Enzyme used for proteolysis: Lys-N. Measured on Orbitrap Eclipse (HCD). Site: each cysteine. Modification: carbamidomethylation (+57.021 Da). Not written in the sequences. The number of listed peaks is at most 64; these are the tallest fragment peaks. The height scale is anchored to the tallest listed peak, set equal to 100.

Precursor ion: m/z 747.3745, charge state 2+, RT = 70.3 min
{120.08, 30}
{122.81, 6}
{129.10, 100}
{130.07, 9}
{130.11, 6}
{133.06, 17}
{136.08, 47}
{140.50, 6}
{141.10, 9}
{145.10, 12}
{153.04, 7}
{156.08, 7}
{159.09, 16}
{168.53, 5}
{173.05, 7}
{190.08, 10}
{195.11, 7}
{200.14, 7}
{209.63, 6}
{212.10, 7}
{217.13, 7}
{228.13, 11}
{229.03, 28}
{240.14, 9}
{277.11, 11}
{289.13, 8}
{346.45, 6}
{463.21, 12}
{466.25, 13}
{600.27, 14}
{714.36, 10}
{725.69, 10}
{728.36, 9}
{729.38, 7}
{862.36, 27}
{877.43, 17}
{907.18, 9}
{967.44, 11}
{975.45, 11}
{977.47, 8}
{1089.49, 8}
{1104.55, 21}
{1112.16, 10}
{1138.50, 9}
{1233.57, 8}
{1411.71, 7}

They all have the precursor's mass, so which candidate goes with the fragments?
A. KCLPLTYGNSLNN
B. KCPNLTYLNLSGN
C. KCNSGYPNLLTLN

Option B.

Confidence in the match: secure, 99%
Ions assigned: 136.08 -> imm. Y, 1104.55 -> b9+, 877.43 -> b7+, 133.06 -> y1+, 277.11 -> y3+, 714.36 -> b6+, 190.08 -> y2+, 289.13 -> b2+, 173.05 -> y2-NH3+